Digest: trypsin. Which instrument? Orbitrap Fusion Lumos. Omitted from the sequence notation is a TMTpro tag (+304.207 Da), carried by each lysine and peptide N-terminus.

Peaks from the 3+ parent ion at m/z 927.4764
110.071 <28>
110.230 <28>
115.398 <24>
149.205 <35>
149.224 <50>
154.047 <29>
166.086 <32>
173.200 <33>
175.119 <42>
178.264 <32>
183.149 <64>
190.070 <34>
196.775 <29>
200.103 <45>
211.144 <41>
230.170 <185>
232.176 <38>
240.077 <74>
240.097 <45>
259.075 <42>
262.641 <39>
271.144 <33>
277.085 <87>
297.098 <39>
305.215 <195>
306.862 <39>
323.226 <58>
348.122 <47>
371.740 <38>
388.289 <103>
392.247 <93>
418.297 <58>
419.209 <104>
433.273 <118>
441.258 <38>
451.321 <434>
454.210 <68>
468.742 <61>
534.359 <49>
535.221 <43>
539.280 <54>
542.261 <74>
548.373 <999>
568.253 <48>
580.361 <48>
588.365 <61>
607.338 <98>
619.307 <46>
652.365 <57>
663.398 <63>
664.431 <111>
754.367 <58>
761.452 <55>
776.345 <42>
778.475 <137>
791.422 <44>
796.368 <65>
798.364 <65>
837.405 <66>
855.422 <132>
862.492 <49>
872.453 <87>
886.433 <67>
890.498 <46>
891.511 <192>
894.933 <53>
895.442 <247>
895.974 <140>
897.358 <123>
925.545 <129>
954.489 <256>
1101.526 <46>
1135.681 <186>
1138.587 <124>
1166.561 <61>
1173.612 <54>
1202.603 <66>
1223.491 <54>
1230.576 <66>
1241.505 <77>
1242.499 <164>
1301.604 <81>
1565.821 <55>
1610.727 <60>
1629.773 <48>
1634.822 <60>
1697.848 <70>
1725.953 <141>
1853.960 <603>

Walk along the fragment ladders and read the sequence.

With m/z 927.4764 and charge 3+, the precursor has a neutral mass of 2779.407 Da.

We read the y series from the C-terminus, starting from water plus a proton (19.018):
y1 451.321: +432.303 = K(+304.21)
y3 664.431: +213.110 = a gap that fits G + R, or N + V (order open)
y4 778.475: +114.044 = N
y5 925.545: +147.070 = F
y7 1135.681: +210.136 = a gap that fits L/I + P (order open)
Step from the final y ion to the whole peptide (MH+): 1644.73 = a stretch of undetermined residues

Reading from the N-terminal end, the b series starts at a proton (1.007):
b1 433.273: +432.266 = Q with the terminal +304.21
b3 607.338: +174.065 = a gap that fits A + C, or S + S (order open)
b4 754.367: +147.029 = M(+15.99)
b5 855.422: +101.055 = T
b6 954.489: +99.067 = V
b7 1101.526: +147.037 = M(+15.99)
b8 1230.576: +129.050 = E
b9 1301.604: +71.028 = A

From b 1301.604, y 1135.681 and the neutral mass: 344.14 = a stretch of undetermined residues

Sequence with mass gaps: Q<174.065>M[+15.9949]TVM[+15.9949]EA<344.14><210.136>FN<213.110>K.

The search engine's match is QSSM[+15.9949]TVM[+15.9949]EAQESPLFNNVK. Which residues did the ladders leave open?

The gap of 174.065 is SS, calculated 174.064.
The gap of 344.14 is QES, calculated 344.133.
The gap of 210.136 is PL, calculated 210.137.
The gap of 213.110 is NV, calculated 213.111.
Peptide mass: 2779.402 Da (calculated).

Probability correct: 99%
What each peak is:
- intact tag, 305.215
- internal-M[+15.9949]EA, 348.122
- b1, 433.273
- y1, 451.321
- b3, 607.338
- y3, 664.431
- b4, 754.367
- y4-NH3, 761.452
- y4, 778.475
- b5-CH4SO, 791.422
- b5-H2O, 837.405
- b5, 855.422
- y5, 925.545
- b6, 954.489
- b7, 1101.526
- y7, 1135.681
- b8, 1230.576
- b9, 1301.604